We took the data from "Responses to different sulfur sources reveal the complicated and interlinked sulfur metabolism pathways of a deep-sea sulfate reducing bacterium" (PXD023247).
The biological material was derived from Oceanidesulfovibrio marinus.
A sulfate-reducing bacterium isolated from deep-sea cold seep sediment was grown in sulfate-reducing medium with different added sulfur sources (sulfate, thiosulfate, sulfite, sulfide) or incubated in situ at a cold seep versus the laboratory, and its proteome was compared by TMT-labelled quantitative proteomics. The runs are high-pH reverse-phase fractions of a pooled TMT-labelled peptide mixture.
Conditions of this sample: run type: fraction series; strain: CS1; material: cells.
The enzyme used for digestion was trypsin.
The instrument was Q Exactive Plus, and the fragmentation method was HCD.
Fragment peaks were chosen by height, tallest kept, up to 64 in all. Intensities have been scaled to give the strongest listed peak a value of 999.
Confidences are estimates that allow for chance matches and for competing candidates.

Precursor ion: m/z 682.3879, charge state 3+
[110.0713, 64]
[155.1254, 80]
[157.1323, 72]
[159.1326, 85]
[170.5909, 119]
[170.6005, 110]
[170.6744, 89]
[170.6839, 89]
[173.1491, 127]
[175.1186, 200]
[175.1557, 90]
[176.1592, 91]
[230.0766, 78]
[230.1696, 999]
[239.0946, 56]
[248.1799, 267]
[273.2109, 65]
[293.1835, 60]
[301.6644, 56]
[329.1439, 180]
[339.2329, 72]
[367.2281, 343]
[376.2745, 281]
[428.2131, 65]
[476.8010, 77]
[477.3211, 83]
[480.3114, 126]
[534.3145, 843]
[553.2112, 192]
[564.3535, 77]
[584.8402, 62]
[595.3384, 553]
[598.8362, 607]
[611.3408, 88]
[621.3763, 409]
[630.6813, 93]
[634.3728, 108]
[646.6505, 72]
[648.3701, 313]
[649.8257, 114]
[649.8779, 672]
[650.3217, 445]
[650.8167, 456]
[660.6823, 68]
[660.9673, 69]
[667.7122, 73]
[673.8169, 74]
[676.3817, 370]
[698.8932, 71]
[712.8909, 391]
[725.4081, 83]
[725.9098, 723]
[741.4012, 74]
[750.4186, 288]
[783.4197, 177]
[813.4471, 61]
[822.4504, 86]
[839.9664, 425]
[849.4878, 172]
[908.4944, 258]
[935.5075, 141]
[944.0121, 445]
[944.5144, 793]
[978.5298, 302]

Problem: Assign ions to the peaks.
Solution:
H immonium 110.0713
whole tag 230.1696
a1 339.2329
b1 367.2281
y1 376.2745
b4^2 476.8010
y2 477.3211
b2 480.3114
b5^2 534.3145
y3 564.3535
b3 595.3384
b6^2 598.8362
y4 621.3763
b7^2 648.3701
precursor-18^3 676.3817
b8^2 712.8909
y9^2 725.9098
b9^2 741.4012
y5 750.4186
y10^2 783.4197
y11^2 839.9664
y6 849.4878
y7 978.5298

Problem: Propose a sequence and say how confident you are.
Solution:
* [TMT6plex]-HLDK[TMT6plex]DEVEGSTK[TMT6plex]: high

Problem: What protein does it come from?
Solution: Uncharacterized protein (DQK91_04265, A0A6P1ZNH6), residues 79 to 90.

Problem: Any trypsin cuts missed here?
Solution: 1: after K4.

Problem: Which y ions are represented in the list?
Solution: y1, y2, y3, y4, y5, y6, y7, y9, y10 and y11.

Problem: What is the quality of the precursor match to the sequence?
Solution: The expected m/z is 682.3876, making the error +0.5 ppm.